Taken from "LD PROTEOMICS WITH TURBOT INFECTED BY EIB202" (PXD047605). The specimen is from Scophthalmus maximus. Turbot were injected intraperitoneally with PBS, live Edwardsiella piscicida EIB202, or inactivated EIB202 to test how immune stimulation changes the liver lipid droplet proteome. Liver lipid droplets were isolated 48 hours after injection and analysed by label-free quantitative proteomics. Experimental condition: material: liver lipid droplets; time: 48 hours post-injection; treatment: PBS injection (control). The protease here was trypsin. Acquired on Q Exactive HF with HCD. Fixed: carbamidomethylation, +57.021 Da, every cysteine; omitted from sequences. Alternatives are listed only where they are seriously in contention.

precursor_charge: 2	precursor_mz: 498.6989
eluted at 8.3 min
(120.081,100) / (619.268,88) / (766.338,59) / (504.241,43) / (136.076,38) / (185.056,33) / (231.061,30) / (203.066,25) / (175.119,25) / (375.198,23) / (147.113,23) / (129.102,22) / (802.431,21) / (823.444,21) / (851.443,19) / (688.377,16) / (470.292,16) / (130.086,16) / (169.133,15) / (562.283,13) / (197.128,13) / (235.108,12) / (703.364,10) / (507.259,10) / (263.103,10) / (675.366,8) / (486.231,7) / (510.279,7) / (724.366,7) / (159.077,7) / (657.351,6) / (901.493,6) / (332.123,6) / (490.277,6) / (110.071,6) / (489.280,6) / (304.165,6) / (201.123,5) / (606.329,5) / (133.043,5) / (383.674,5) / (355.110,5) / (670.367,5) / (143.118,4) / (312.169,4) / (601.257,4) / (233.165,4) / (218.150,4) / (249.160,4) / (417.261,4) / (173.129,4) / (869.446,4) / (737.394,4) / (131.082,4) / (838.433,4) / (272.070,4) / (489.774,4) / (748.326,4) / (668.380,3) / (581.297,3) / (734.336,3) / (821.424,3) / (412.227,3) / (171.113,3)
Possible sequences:
1. DDFDEAER, probability 99%
Mods: none
Monoisotopic mass: 995.3832 Da
Mass error: +0.0 ppm
Cleavages seen: 6 of 7
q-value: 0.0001
Residues whose order the peaks leave open: none
Fragment assignments:
175.119 y1 +R
304.165 y2 +E
375.198 y3 +A
504.241 y4 +E
619.268 y5 +D
766.338 y6 +F
383.674 y6^2+
231.061 b2 +DD
486.231 y4-18
601.257 y5-18
748.326 y6-18
203.066 a2
235.108 internal-DF-28
263.103 internal-DF
120.081 F immonium